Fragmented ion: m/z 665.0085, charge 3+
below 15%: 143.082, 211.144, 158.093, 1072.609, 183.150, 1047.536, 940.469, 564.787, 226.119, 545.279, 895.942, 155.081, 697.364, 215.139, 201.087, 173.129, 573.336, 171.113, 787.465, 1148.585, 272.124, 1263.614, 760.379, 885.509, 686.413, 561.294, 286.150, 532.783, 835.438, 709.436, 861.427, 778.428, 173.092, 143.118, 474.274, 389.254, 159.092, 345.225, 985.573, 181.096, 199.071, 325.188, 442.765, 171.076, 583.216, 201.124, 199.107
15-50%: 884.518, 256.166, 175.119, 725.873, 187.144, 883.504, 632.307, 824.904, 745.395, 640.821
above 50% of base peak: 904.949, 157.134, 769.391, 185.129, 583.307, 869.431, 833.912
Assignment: ALAAESGLDTYRLSGGGAGAR
Probability correct: 99%
Modifications: none
Elemental formula: C83H137N27O30
Calculated monoisotopic mass: 1992.0025 Da
Mass error: +0.6 ppm
Intensity explained: 76%
Backbone bonds with an ion: 13 of 20
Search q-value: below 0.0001
Residues whose order the peaks leave open: A1-L2, Y11-R12, G15-A20
Matched peaks: 143.082 -> int. AA, 143.118 -> int. GL-CO, 157.134 -> a2+, 158.093 -> y1-NH3+, 171.113 -> int. GL, 173.092 -> int. AE-CO, 173.129 -> int. LS-CO, 175.119 -> y1+, 185.129 -> b2+, 201.087 -> int. AE, 201.124 -> int. LS, 256.166 -> b3+, 272.124 -> int. AAE, 286.150 -> y3-NH3+, 532.783 -> y11++, 545.279 -> y7+, 583.307 -> y12++, 632.307 -> y8+, 640.821 -> y13++, 697.364 -> y14++, 725.873 -> y15++, 745.395 -> y9+, 760.379 -> y16-H2O++, 769.391 -> y16++, 824.904 -> y17-H2O++, 833.912 -> y17++, 869.431 -> y18++, 895.942 -> y19-H2O++, 904.949 -> y19++, 1047.536 -> y11-NH3+, 1148.585 -> y12-NH3+, 1263.614 -> y13-NH3+

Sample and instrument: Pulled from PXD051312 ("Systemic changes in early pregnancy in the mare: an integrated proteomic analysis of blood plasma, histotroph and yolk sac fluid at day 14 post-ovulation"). The sample was prepared from Equus caballus. Digestion: trypsin. MS2 fragmentation method: HCD.